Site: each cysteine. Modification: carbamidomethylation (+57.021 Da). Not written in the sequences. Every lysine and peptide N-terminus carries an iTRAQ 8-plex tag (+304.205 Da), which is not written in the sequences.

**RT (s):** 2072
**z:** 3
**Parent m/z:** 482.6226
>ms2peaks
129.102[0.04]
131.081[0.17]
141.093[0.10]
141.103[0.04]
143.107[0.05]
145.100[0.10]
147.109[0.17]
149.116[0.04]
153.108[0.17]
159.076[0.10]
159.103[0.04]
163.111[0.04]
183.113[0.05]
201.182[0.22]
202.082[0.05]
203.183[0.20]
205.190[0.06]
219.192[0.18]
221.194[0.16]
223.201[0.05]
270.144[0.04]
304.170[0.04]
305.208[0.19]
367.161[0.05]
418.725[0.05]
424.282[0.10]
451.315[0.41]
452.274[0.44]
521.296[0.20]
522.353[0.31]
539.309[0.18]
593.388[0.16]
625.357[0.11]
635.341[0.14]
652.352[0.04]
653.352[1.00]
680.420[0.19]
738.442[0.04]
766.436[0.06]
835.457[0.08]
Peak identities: {"451.32": "y_1", "522.35": "y_2", "593.39": "y_3", "680.42": "y_4", "452.27": "b_1", "539.31": "b_2", "653.35": "b_3", "766.44": "b_4", "521.30": "b_2-H2O", "635.34": "b_3-H2O", "835.46": "b_5-H2O", "424.28": "a_1", "625.36": "a_3", "738.44": "a_4", "131.08": "internal SA-CO", "159.08": "internal SA", "202.08": "internal SN", "305.21": "intact tag"}
Leading candidate: FSNISAAK (almost certain)
Theoretical neutral mass: 1444.8499 Da; Matched intensity: 67%; Cleavages seen: 7 of 7; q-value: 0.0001

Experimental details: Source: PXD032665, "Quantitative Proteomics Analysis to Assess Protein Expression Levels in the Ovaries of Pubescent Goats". The material is from Capra hircus. Sample details: strain: Anhui white goat; material: ovary; itraq mix: prepubertal and pubertal ovaries. Proteins were proteolysed with trypsin. What were the spectra measured on? Q Exactive HF.